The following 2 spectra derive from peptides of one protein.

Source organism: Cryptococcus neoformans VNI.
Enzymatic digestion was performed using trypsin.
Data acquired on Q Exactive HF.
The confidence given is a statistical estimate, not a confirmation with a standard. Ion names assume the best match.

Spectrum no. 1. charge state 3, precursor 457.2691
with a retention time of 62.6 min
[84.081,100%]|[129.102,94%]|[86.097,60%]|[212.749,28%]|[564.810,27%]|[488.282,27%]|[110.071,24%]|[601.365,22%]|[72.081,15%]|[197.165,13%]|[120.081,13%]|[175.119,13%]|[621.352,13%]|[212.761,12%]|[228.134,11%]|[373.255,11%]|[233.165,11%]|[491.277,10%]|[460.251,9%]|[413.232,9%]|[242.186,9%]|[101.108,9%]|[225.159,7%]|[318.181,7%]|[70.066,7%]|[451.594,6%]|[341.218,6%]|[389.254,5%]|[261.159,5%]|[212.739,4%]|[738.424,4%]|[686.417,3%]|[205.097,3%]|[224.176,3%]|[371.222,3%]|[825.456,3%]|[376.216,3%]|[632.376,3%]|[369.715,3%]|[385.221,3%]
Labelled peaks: 175.12 y1, 373.26 y3, 488.28 y4, 601.37 y5, 738.42 y6, 369.72 y6++, 825.46 y7, 413.23 y7++, 491.28 y9++, 564.81 y10++, 621.35 y11++, 242.19 b2, 389.25 b3, 632.38 b6, 385.22 b7++, 224.18 b2-H2O, 225.16 b2-NH3, 376.22 b7-H2O++, 101.11 a1, 451.59 precursor-NH3+++, 205.10 internal FG, 233.17 internal LF-CO, 261.16 internal LF, 318.18 internal LFG, 72.08 imm. V, 84.08 imm. K-NH3, 86.10 imm. L/I, 110.07 imm. H, 120.08 imm. F
Peptide matches:
- KLFGVSHLDVVR | confident, 99%

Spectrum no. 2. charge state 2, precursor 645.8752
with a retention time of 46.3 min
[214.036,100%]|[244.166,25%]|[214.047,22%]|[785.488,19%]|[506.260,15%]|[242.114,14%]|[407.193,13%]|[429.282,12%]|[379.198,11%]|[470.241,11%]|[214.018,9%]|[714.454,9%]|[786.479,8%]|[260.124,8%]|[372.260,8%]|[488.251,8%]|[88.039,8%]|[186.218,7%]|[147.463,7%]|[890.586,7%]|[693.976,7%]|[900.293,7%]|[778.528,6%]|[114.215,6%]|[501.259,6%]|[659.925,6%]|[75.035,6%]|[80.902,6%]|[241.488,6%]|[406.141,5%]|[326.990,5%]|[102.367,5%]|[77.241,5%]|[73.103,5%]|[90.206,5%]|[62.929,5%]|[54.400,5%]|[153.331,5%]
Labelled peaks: 244.17 y2, 372.26 y3, 429.28 y4, 714.45 y7, 785.49 y8, 260.12 b3, 407.19 b4, 506.26 b5, 242.11 b3-H2O, 488.25 b5-H2O, 379.20 a4
Peptide matches:
- ASTFVASVVGKPK | confident, 99%

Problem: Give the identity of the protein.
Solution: malate dehydrogenase (CNAG_03266, J9VPV1).

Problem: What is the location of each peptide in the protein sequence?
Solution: KLFGVSHLDVVR (143-154), ASTFVASVVGKPK (155-167).

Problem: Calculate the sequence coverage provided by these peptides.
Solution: They cover 7% of the protein, 25 of its 336 residues.